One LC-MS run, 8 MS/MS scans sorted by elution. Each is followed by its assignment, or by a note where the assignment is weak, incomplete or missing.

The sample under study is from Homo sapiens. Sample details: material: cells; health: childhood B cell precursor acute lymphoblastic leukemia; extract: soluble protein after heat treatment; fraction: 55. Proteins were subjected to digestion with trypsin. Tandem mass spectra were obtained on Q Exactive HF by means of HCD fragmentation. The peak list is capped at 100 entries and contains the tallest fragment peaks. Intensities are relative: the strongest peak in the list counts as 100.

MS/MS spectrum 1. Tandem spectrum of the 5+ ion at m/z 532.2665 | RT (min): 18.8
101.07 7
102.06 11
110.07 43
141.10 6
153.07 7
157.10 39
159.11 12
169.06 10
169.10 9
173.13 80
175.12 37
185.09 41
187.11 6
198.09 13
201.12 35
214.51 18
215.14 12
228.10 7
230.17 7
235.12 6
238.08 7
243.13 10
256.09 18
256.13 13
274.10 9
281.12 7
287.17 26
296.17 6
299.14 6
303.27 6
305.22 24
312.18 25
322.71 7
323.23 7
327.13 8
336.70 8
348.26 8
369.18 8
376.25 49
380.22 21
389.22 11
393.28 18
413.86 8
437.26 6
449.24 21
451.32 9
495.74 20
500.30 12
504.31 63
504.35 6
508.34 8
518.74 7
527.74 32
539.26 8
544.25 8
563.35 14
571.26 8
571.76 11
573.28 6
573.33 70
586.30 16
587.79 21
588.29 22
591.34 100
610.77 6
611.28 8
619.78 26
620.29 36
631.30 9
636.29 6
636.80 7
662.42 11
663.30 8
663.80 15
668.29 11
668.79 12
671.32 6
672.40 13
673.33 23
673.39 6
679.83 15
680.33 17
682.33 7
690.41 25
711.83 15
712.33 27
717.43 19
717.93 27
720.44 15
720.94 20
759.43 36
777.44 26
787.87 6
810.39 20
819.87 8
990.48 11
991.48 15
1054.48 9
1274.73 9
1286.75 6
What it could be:
1. [TMTpro]-AQSVSLEGSAPSPSPM[Oxidation]HSHHHR as its M+1 isotope (near certain, 99%)
Modified residues: a TMTpro tag on the N-terminus and oxidation on M16
Formula: C105[13C]7H175N35[15N]2O36S
Share of listed intensity explained: 75%
Taxon: Homo sapiens
Assigned peaks: 101.07 is imm Q | 102.06 is imm E | 110.07 is imm H | 141.10 is internal AP-CO | 157.10 is internal PS-CO | 159.11 is internal SV-CO | 169.10 is internal AP | 173.13 is internal SL-CO | 175.12 is y1 | 185.09 is internal PS | 187.11 is internal SV | 201.12 is internal SL | 215.14 is internal LE-CO | 243.13 is internal LE | 256.09 is internal EGS-H2O | 256.13 is internal SAP | 274.10 is internal EGS | 305.22 is tag ion | 312.18 is y2 | 348.26 is a1 | 369.18 is internal PSPS | 376.25 is b1 | 449.24 is y3 | 495.74 is y8-CH4SO²⁺ | 504.31 is b2 | 518.74 is y8-H2O²⁺ | 527.74 is y8²⁺ | 539.26 is y9-CH4SO²⁺ | 563.35 is a3 | 571.26 is y9²⁺ | 571.76 is y9²⁺ isotope | 573.33 is b3-H2O | 586.30 is y4 | 587.79 is y10-CH4SO²⁺ | 588.29 is y10-CH4SO²⁺ isotope | 591.34 is b3 | 610.77 is y10-H2O²⁺ | 611.28 is y10-H2O²⁺ isotope | 619.78 is y10²⁺ | 620.29 is y10²⁺ isotope | 631.30 is y11-CH4SO²⁺ | 662.42 is a4 | 663.30 is y11²⁺ | 663.80 is y11²⁺ isotope | 672.40 is b4-H2O | 673.33 is y5 | 679.83 is y12-CH4SO²⁺ | 680.33 is y12-CH4SO²⁺ isotope | 690.41 is b4 | 711.83 is y12²⁺ | 712.33 is y12²⁺ isotope | 759.43 is b5-H2O | 777.44 is b5 | 810.39 is y6 | 990.48 is y8-CH4SO | 991.48 is y8-CH4SO isotope | 1054.48 is y8

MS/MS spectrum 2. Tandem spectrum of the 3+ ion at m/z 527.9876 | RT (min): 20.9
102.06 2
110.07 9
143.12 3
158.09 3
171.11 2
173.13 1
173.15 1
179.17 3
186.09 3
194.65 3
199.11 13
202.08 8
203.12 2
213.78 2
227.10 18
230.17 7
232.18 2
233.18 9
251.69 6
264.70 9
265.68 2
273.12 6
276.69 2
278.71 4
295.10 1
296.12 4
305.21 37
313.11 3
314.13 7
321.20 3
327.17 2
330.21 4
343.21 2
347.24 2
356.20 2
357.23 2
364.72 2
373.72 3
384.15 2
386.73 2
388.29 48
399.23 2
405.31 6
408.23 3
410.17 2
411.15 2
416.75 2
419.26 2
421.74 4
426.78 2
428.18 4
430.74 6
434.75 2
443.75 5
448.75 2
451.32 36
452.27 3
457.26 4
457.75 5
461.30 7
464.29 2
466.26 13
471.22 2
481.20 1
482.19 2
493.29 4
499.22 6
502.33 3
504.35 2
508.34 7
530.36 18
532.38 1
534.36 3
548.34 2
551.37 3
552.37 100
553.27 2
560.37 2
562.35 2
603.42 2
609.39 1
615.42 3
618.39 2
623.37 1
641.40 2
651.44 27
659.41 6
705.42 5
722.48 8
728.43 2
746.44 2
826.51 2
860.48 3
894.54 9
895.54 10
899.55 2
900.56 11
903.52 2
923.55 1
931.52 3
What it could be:
1. K[TMTpro]PESNAVTK[TMTpro] (very likely, 90%)
Modified residues: a TMTpro tag on K1 and a TMTpro tag on K9
Formula: C57[13C]14H122N14[15N]4O21
Share of listed intensity explained: 61%
Taxon: Homo sapiens
Assigned peaks: 102.06 is imm E | 143.12 is internal AV-CO | 158.09 is internal NA-CO | 171.11 is internal AV | 186.09 is internal NA | 199.11 is internal PE-CO | 202.08 is internal SN | 227.10 is internal PE | 265.68 is b2²⁺ | 273.12 is internal SNA | 276.69 is y2²⁺ | 296.12 is internal PES-H2O | 305.21 is tag ion | 314.13 is internal PES | 321.20 is b3-H2O²⁺ | 330.21 is b3²⁺ | 364.72 is b4-H2O²⁺ | 373.72 is b4²⁺ | 405.31 is a1 | 421.74 is b5-H2O²⁺ | 428.18 is internal PESN | 430.74 is b5²⁺ | 451.32 is y1 | 457.26 is b6-H2O²⁺ | 457.75 is b6-NH3²⁺ | 466.26 is b6²⁺ | 499.22 is internal PESNA | 530.36 is b2 | 534.36 is y2-H2O | 552.37 is y2 | 641.40 is b3-H2O | 651.44 is y3 | 659.41 is b3 | 722.48 is y4 | 728.43 is b4-H2O | 746.44 is b4 | 860.48 is b5 | 903.52 is a6 | 923.55 is y6 | 931.52 is b6

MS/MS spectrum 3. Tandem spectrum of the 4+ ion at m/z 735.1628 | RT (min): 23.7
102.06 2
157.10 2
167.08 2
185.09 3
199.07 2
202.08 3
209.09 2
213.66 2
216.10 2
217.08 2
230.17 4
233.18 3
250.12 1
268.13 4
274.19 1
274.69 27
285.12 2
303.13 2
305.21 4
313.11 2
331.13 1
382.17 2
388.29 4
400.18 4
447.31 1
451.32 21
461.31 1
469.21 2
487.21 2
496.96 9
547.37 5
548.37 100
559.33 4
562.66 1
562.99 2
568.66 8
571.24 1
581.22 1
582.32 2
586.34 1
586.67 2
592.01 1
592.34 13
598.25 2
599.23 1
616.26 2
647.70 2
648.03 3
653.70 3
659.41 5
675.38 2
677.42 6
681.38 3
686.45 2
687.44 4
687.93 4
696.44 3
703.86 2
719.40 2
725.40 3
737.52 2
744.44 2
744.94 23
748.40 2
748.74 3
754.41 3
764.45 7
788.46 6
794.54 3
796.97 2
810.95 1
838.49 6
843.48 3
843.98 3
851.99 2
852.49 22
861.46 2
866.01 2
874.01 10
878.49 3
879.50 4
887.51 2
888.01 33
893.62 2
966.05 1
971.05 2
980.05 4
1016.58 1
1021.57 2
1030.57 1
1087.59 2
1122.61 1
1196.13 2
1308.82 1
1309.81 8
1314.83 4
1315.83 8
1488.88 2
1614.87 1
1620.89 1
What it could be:
1. [TMTpro]-RK[TMTpro]PPTAN[Deamidated]NSQAPSTNSEPK[TMTpro] (likely, 70%)
2. [TMTpro]-RK[TMTpro]PPTANN[Deamidated]SQAPSTNSEPK[TMTpro] (long shot, 20%)
Taxon: Homo sapiens
Assigned peaks, assuming the first: 102.06 is imm E | 157.10 is internal PS-CO | 167.08 is internal PS-H2O | 185.09 is internal PS | 199.07 is internal SE-H2O | 202.08 is internal NS | 216.10 is internal SQ | 217.08 is internal SE | 274.69 is y2²⁺ | 285.12 is internal STN-H2O | 303.13 is internal STN | 305.21 is tag ion | 313.11 is internal NSE-H2O | 331.13 is internal NSE | 400.18 is internal PSTN | 447.31 is b2²⁺ | 451.32 is y1 | 461.31 is b1 | 487.21 is internal PSTNS | 496.96 is b8³⁺ | 548.37 is y2 | 568.66 is b10³⁺ | 582.32 is y8²⁺ | 592.34 is b11³⁺ | 616.26 is internal PSTNSE | 653.70 is b13³⁺ | 659.41 is y3-H2O | 677.42 is y3 | 687.93 is b7²⁺ | 725.40 is b15³⁺ | 744.94 is b8²⁺ | 754.41 is b16³⁺ | 764.45 is y4 | 788.46 is b9²⁺ | 843.48 is b10-H2O²⁺ | 843.98 is b10-NH3²⁺ | 852.49 is b10²⁺ | 861.46 is y5-NH3 | 878.49 is y5 | 879.50 is b11-NH3²⁺ | 888.01 is b11²⁺ | 893.62 is b2 | 971.05 is b13-H2O²⁺ | 980.05 is b13²⁺ | 1021.57 is b14-H2O²⁺ | 1030.57 is b14²⁺ | 1087.59 is b15²⁺ | 1122.61 is b16-NH3²⁺ | 1488.88 is b8

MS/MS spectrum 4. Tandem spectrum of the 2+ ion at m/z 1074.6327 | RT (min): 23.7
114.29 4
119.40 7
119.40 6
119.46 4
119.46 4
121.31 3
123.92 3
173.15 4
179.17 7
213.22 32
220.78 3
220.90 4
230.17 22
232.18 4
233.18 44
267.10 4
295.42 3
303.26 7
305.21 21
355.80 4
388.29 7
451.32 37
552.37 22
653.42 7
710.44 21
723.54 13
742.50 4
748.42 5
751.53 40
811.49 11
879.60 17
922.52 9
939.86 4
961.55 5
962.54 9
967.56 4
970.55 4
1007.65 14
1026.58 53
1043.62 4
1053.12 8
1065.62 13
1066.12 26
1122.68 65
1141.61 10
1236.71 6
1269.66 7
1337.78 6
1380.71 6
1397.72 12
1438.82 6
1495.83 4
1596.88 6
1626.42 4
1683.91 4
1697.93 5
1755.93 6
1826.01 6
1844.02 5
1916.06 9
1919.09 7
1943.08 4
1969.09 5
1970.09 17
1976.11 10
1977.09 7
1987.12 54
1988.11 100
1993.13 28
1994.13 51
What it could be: no peptide assigned

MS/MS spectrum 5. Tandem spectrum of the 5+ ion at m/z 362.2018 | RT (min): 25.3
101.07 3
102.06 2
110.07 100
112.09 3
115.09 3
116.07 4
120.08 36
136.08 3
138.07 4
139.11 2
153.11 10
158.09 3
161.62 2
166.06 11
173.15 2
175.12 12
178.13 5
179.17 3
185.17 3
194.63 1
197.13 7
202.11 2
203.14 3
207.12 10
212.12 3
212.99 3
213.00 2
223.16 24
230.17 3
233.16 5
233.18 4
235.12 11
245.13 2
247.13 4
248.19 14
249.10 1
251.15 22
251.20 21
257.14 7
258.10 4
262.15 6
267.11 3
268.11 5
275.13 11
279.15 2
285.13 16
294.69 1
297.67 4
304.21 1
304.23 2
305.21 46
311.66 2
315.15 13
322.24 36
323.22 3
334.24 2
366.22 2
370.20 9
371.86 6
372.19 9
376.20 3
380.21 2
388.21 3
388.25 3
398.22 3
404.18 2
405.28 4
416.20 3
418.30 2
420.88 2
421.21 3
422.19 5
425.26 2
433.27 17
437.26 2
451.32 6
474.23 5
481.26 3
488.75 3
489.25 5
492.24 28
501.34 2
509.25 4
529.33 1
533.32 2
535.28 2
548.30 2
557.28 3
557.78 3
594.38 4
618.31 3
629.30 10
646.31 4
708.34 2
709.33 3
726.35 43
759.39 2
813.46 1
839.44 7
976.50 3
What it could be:
1. [TMTpro]-QLFHHLPHETSR as its M+1 isotope (near certain, 99%)
Modified residues: a TMTpro tag on the N-terminus
Formula: C75[13C]7H125N23[15N]2O21
Share of listed intensity explained: 67%
Taxon: Homo sapiens
Assigned peaks: 101.07 is imm Q | 102.06 is imm E | 110.07 is imm H | 112.09 is imm R-NH3 | 120.08 is imm F | 158.09 is y1-NH3 | 175.12 is y1 | 207.12 is internal PH-CO | 223.16 is internal HL-CO | 235.12 is internal PH | 245.13 is y2-NH3 | 247.13 is internal HH-CO | 249.10 is internal HE-H2O | 251.15 is internal HL | 257.14 is internal FH-CO | 262.15 is y2 | 267.11 is internal HE | 275.13 is internal HH | 285.13 is internal FH | 305.21 is tag ion | 315.15 is y5²⁺ | 371.86 is y9³⁺ | 372.19 is y9³⁺ isotope | 388.21 is internal HHL | 398.22 is internal LFH | 405.28 is a1 | 420.88 is y10³⁺ | 421.21 is y10³⁺ isotope | 422.19 is internal FHH | 433.27 is b1 | 474.23 is y4-H2O | 488.75 is y8²⁺ | 489.25 is y8²⁺ isotope | 492.24 is y4 | 529.33 is b2-NH3 | 535.28 is internal LFHH | 557.28 is y9²⁺ | 557.78 is y9²⁺ isotope | 629.30 is y5 | 708.34 is y6-H2O | 709.33 is y6-NH3 | 726.35 is y6 | 813.46 is b4-NH3 | 839.44 is y7 | 976.50 is y8

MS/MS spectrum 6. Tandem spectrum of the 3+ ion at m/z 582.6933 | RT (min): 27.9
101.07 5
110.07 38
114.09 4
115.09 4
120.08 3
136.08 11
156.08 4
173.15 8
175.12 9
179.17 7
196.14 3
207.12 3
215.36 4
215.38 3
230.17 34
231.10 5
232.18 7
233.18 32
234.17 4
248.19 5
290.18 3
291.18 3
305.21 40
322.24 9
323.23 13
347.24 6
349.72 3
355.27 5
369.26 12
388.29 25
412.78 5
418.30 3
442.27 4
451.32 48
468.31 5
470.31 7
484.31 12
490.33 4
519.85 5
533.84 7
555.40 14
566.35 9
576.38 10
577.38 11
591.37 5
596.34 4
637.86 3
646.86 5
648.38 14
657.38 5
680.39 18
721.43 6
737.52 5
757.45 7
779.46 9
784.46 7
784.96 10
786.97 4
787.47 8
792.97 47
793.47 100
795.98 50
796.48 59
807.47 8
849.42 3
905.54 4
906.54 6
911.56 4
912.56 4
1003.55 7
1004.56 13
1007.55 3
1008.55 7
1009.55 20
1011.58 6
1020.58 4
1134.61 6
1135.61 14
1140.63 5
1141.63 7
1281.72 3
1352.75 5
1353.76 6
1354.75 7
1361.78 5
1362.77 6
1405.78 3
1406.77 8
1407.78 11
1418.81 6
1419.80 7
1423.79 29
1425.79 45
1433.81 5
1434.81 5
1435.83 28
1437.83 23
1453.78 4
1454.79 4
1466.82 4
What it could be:
1. [TMTpro]-K[TMTpro]SE[Methyl]VNDK[TMTpro] (toss-up, 40%)
Assigned peaks: 305.21 is tag ion | 369.26 is b1²⁺ | 412.78 is b2²⁺ | 451.32 is y1 | 484.31 is b3²⁺ | 533.84 is b4²⁺ | 566.35 is y2 | 648.38 is b6²⁺ | 680.39 is y3 | 737.52 is b1 | 779.46 is y4 | 1009.55 is y6

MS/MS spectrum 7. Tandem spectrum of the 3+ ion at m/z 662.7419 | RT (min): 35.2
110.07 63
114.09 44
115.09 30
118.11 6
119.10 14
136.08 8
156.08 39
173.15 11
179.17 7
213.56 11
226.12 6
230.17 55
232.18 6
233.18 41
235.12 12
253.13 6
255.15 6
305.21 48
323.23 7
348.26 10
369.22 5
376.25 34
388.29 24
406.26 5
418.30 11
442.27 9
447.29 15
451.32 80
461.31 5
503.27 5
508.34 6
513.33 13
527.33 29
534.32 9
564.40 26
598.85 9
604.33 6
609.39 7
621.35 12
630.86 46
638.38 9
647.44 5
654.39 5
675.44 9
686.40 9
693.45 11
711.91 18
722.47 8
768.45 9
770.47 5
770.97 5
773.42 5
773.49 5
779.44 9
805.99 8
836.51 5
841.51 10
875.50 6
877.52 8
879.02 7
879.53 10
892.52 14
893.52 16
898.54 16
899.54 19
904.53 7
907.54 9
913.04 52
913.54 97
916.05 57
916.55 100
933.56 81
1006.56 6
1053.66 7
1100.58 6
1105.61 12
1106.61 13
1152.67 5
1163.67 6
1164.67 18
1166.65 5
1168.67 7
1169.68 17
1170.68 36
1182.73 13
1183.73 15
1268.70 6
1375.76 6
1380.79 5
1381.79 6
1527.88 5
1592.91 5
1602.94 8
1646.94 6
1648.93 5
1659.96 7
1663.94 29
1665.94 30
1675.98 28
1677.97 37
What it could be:
1. [TMTpro]-AASSK[TMTpro]PE[Methyl]EIK[TMTpro] (very likely, 90%)
Modified residues: a TMTpro tag on the N-terminus, a TMTpro tag on K5, methylation on E7 and a TMTpro tag on K10
Formula: C70[13C]21H155N15[15N]6O26
Share of listed intensity explained: 24%
Taxon: Homo sapiens
Assigned peaks: 305.21 is tag ion | 348.26 is a1 | 376.25 is b1 | 447.29 is b2 | 451.32 is y1 | 527.33 is b5²⁺ | 534.32 is b3 | 564.40 is y2 | 621.35 is b4 | 638.38 is b7-H2O²⁺ | 675.44 is y3-H2O | 693.45 is y3 | 711.91 is b8²⁺ | 768.45 is b9²⁺ | 770.47 is y8²⁺ | 770.97 is y8²⁺ isotope | 805.99 is y9²⁺ | 836.51 is y4 | 933.56 is y5 | 1053.66 is b5

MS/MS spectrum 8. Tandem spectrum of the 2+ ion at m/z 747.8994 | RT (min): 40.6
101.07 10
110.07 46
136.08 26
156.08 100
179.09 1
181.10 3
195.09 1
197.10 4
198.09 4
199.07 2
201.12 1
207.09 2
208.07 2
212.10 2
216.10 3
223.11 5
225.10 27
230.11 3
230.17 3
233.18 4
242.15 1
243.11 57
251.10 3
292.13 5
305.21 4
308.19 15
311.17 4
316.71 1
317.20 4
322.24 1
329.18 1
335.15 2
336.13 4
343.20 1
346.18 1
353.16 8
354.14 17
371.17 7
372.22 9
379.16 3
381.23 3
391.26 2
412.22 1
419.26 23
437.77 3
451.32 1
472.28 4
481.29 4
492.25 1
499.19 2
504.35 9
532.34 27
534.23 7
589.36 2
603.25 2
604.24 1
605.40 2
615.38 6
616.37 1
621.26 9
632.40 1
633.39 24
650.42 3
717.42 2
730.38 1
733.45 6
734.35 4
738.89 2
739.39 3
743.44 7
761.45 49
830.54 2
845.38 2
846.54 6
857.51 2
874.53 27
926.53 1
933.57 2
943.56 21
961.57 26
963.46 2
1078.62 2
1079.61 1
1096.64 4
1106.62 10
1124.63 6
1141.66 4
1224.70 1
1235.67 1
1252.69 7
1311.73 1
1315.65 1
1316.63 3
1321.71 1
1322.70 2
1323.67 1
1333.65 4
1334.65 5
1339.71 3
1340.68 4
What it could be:
1. [TMTpro]-NITQLSYQSH (near certain, 99%)
Modified residues: a TMTpro tag on the N-terminus
Formula: C59[13C]7H104N16[15N]2O21
Share of listed intensity explained: 85%
Taxon: Homo sapiens
Assigned peaks: 101.07 is imm Q | 110.07 is imm H | 136.08 is imm Y | 156.08 is y1 | 198.09 is internal QS-H2O | 201.12 is internal LS | 212.10 is internal TQ-H2O | 216.10 is internal QS | 223.11 is internal SY-CO | 225.10 is y2-H2O | 230.11 is internal TQ | 242.15 is internal QL | 243.11 is y2 | 251.10 is internal SY | 292.13 is internal YQ | 305.21 is tag ion | 311.17 is internal QLS-H2O | 329.18 is internal QLS | 343.20 is internal ITQ | 353.16 is y3-H2O | 354.14 is y3-NH3 | 371.17 is y3 | 379.16 is internal SYQ | 391.26 is a1 | 419.26 is b1 | 492.25 is internal QLSY | 504.35 is a2 | 532.34 is b2 | 534.23 is y4 | 603.25 is y5-H2O | 604.24 is y5-NH3 | 605.40 is a3 | 615.38 is b3-H2O | 621.26 is y5 | 633.39 is b3 | 733.45 is a4 | 734.35 is y6 | 738.89 is prec-H2O²⁺ | 739.39 is prec-NH3²⁺ | 743.44 is b4-H2O | 761.45 is b4 | 845.38 is y7-NH3 | 846.54 is a5 | 857.51 is b5-NH3 | 874.53 is b5 | 933.57 is a6 | 943.56 is b6-H2O | 961.57 is b6 | 963.46 is y8 | 1096.64 is a7 | 1106.62 is b7-H2O | 1124.63 is b7 | 1224.70 is a8 | 1235.67 is b8-NH3 | 1252.69 is b8 | 1311.73 is a9 | 1321.71 is b9-H2O | 1322.70 is b9-NH3 | 1339.71 is b9